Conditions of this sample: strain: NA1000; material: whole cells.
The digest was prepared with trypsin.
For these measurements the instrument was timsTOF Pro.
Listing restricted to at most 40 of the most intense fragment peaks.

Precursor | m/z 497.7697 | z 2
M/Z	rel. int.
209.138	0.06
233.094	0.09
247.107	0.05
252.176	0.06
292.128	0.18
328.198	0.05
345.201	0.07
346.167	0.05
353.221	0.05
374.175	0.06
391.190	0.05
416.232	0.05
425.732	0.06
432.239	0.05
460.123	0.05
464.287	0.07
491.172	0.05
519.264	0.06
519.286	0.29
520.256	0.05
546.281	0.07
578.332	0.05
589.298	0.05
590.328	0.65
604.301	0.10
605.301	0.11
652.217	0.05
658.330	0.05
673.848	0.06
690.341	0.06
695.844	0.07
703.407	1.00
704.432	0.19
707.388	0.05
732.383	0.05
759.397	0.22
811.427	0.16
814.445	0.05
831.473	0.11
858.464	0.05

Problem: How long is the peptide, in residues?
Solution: It has 9 residues.

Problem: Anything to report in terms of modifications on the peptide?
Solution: None to report.

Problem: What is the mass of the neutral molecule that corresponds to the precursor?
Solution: Neutral mass = 2 × (m/z − 1.00728) = 993.525 Da.

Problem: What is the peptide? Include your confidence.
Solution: YQLASAVSR
Match confidence: almost certain, 99%

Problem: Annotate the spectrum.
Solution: y5 = 519.286; y6 = 590.328; y7 = 703.407; y8 = 831.473; y8++ = 416.232; b2 = 292.128; y8-NH3 = 814.445

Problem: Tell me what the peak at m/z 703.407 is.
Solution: Ion y7 is the peak at m/z 703.407: the last 7 residues (LASAVSR), charge 1+.